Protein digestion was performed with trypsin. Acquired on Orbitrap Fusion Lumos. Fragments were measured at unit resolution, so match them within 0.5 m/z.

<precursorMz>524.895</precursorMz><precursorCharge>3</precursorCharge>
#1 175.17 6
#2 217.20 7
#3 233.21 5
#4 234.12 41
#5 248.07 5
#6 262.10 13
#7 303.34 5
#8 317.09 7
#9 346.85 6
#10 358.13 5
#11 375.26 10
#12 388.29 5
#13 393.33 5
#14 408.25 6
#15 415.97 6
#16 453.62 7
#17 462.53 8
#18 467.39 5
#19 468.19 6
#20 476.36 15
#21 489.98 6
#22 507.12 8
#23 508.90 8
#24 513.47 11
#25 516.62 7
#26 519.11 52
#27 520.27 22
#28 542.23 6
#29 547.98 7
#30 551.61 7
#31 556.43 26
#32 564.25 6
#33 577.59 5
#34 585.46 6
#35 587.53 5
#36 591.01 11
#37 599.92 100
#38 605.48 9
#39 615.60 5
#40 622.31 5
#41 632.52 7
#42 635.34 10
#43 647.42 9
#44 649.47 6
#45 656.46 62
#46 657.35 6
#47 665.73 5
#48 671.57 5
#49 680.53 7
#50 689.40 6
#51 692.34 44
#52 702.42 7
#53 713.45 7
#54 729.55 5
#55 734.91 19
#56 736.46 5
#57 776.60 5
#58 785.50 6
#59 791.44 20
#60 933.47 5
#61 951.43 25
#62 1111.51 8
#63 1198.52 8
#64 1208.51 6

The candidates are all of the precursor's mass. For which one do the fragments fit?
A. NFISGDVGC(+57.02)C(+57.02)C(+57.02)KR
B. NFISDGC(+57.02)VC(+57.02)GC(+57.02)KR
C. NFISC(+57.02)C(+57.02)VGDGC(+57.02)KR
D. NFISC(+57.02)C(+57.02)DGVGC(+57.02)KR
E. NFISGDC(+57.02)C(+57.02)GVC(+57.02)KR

NFISC(+57.02)C(+57.02)VGDGC(+57.02)KR, listed as C.

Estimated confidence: very high, 99%
Peaks accounted for: 175.17: y1, 234.12: a2, 262.10: b2, 303.34: y2, 346.85: y6^2, 375.26: b3, 476.36: y8^2, 519.11: p-H2O^3, 520.27: y4, 556.43: y9^2, 591.01: y10-H2O^2, 599.92: y10^2, 622.31: b5, 635.34: y5, 647.42: y11-H2O^2, 656.46: y11^2, 692.34: y6, 791.44: y7, 933.47: y8-H2O, 951.43: y8, 1111.51: y9, 1198.52: y10